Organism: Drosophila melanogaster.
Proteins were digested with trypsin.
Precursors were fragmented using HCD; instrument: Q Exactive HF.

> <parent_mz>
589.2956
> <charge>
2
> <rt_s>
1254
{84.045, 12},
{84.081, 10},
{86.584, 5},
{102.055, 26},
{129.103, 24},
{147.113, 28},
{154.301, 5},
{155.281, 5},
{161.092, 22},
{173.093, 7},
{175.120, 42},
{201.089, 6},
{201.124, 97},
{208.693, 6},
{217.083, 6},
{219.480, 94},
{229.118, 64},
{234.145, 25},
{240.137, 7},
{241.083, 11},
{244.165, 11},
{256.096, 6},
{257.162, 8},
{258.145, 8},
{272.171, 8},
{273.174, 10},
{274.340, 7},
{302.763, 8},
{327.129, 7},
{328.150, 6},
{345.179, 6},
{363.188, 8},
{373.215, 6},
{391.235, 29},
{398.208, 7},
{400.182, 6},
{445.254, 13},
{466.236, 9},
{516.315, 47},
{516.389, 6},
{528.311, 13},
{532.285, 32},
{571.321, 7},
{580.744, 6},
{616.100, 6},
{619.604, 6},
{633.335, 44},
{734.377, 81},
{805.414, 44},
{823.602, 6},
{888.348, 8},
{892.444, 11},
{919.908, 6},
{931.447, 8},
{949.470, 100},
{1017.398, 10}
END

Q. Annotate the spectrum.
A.
  84.05 imm(E-H2O)
  102.06 imm(E)
  173.09 AT internal
  175.12 y1
  201.12 a2
  229.12 b2
  258.15 a3
  445.25 y5
  466.24 y11-H2O++
  532.29 y6
  633.34 y7
  734.38 y8
  805.41 y9
  892.44 y10
  931.45 y11-H2O
  949.47 y11

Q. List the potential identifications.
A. VEGSATTSGAAAR, probability 0.99

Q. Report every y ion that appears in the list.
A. y1, y5, y6, y7, y8, y9, y10 and y11.

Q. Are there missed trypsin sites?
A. Zero missed sites.

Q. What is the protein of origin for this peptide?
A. UBX domain-containing protein 4 (anon-WO0172774.24, Q9Y114), residues 234 to 246.

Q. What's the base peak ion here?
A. The annotation at m/z 949.470 is y11, which stands for the last 11 residues (GSATTSGAAAR), charge 1+.